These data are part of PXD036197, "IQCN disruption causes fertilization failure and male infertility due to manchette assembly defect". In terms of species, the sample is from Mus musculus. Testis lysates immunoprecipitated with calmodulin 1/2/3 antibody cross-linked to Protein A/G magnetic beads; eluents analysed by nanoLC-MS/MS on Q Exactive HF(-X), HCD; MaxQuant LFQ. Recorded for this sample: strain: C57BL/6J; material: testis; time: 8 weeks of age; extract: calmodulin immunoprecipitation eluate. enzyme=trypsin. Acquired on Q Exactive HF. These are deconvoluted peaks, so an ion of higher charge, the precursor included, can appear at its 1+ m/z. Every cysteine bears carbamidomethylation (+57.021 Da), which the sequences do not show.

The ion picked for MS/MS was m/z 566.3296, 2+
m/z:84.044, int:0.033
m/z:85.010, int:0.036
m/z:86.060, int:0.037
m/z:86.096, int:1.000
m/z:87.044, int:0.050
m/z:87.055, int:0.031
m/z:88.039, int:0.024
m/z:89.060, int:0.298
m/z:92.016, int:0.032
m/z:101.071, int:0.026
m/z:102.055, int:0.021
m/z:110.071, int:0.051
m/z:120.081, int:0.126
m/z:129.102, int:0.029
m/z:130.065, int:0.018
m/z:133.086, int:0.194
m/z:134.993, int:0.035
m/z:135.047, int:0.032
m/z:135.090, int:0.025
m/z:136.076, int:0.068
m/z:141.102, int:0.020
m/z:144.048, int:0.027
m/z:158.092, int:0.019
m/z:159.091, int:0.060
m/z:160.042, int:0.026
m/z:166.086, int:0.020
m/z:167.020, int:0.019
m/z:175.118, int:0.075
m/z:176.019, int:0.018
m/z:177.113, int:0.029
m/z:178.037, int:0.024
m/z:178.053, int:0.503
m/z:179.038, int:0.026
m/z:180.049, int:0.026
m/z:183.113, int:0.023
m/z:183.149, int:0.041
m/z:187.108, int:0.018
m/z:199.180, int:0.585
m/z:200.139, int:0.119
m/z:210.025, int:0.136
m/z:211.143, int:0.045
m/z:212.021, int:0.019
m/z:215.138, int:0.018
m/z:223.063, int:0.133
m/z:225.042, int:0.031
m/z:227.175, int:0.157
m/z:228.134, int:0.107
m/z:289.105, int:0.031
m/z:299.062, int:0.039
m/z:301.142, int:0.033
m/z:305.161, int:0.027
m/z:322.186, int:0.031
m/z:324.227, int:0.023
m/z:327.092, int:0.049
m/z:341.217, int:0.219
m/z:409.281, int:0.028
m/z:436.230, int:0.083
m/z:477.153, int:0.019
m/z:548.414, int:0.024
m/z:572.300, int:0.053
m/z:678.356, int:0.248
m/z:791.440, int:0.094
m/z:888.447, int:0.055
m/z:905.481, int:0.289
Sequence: LINLLENFR
Posterior probability: 99%
PTMs: none
Monoisotopic mass: 1130.6448 Da
Matched intensity: 57%
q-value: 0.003
Species: Mus musculus
Cleavage: one end was not made by the enzyme
Order not shown by the fragments: L5-E6
Assignments: Imm-E-H2O 84.044, Imm-L/I 86.096, Imm-N 87.055, Imm-E 102.055, Imm-F 120.081, y1-NH3 158.092, y1 175.118, a2 199.180, int(IN-CO) 200.139, b2 227.175, int(IN) 228.134, y2-NH3 305.161, y2 322.186, b3 341.217, y3 436.230, y5 678.356, y6 791.440, y7-NH3 888.447, y7 905.481